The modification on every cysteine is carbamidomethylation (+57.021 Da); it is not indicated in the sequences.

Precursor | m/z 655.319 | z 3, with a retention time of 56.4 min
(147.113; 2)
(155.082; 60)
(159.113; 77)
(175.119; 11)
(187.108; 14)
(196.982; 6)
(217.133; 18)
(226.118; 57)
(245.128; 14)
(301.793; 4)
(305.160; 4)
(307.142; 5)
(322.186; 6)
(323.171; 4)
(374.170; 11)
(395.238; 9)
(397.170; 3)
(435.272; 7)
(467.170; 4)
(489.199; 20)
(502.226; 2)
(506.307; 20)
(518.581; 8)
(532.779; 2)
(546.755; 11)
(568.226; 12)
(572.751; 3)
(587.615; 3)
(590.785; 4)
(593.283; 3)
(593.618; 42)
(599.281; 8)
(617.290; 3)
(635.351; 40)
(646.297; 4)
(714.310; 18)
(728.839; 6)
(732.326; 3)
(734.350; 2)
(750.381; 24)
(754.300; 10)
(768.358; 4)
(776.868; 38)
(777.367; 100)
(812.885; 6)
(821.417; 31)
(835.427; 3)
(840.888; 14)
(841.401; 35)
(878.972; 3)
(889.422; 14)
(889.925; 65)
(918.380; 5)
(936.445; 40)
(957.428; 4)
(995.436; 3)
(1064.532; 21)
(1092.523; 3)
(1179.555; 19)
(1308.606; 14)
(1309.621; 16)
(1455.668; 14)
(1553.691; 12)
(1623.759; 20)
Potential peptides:
  SVPGAPFEDKDADEALFR (prob. 99%)
Chemical formula: C87H130N22O30
Theoretical neutral mass: 1962.9323 Da
Matched intensity: 61%
Cleavages seen: 16 of 17
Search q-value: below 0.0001
Protein: Uncharacterized protein (SMACR_01553, A0A8S9A366)
Organism: Sordaria macrospora
Observed mass: 1962.935 Da
Order not shown by the fragments: S1-V2
What each peak is: 155.08 (internal-PG) | 159.11 (a_2) | 175.12 (y_1) | 187.11 (b_2) | 217.13 (internal-PF-CO) | 226.12 (internal-PGA) | 245.13 (internal-PF) | 305.16 (y_2-NH3) | 322.19 (y_2) | 323.17 (b_4-H2O) | 374.17 (internal-PFE) | 435.27 (y_3) | 489.20 (internal-PFED) | 506.31 (y_4) | 532.78 (y_9²⁺) | 593.28 (y_16³⁺) | 599.28 (b_12-NH3²⁺) | 617.29 (internal-PFEDK) | 635.35 (y_5) | 646.30 (y_11-NH3²⁺) | 750.38 (y_6) | 768.36 (y_13-NH3²⁺) | 776.87 (y_13²⁺) | 812.89 (b_16-H2O²⁺) | 821.42 (y_7) | 840.89 (y_15²⁺) | 889.42 (y_16²⁺) | 936.45 (y_8) | 1064.53 (y_9) | 1179.56 (y_10) | 1308.61 (y_11) | 1455.67 (y_12) | 1623.76 (y_14)

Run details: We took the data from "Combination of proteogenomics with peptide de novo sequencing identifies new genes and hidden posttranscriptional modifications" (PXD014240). Species: Sordaria macrospora. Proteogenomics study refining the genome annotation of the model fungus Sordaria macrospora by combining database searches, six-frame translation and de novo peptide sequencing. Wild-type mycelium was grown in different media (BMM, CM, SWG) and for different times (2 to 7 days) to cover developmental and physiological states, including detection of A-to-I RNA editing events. Sample conditions: strain: R19027 (wild type); genotype: wild type; genome: PRJNA391581; material: mycelium; time: 7 days; medium: BMM liquid medium; method: trypsin digestion, pH 8. The digesting enzyme was trypsin.